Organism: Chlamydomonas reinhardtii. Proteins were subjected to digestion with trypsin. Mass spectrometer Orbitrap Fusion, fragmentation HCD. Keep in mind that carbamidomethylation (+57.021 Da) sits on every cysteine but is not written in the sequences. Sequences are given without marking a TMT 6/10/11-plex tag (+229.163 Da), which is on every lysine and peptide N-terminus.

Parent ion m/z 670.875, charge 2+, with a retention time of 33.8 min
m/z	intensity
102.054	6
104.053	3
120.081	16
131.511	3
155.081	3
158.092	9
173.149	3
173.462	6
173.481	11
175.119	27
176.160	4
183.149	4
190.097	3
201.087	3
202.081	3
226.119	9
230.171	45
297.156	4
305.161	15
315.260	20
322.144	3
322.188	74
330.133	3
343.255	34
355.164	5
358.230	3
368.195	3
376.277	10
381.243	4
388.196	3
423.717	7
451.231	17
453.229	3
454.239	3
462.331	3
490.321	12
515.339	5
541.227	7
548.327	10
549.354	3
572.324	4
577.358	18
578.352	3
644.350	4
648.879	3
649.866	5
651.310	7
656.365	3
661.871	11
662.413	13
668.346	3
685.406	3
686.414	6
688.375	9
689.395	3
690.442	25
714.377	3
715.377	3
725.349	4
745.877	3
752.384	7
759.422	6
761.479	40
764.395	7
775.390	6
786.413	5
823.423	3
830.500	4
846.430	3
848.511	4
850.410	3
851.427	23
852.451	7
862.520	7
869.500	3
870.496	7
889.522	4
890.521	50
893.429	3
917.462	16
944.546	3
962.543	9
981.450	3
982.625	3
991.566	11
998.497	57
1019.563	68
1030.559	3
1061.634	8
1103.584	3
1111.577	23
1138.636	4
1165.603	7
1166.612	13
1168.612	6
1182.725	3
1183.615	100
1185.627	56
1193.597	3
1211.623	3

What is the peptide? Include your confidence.
  LFSLAEEFR (confidence 99%)

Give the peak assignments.
* 102.054 = imm(E)
* 120.081 = imm(F)
* 158.092 = y1-NH3
* 175.119 = y1
* 201.087 = int(AE)
* 230.171 = cleaved tag
* 305.161 = y2-NH3
* 315.260 = a1
* 322.188 = y2
* 330.133 = int(AEE)
* 343.255 = b1
* 451.231 = y3
* 462.331 = a2
* 490.321 = b2
* 577.358 = b3
* 651.310 = y5
* 661.871 = precursor-H2O 2+
* 690.442 = b4
* 761.479 = b5
* 764.395 = y6
* 851.427 = y7
* 862.520 = a6
* 890.521 = b6
* 991.566 = a7
* 998.497 = y8
* 1019.563 = b7

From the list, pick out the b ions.
b1, b2, b3, b4, b5, b6 and b7.

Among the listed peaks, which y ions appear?
y1, y2, y3, y5, y6, y7 and y8.

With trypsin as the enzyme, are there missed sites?
No, none.